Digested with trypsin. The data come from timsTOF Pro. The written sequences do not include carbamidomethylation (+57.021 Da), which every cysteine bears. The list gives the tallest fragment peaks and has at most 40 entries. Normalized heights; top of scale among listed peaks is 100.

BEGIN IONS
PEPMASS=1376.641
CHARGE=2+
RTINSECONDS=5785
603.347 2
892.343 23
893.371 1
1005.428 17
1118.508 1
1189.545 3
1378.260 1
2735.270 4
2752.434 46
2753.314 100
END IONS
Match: QFCLDTSILEENIAILPSNGECSAA
Confidence in the match: tentative
Ions assigned: y9 (892.343), y10 (1005.428), y11 (1118.508), y12 (1189.545)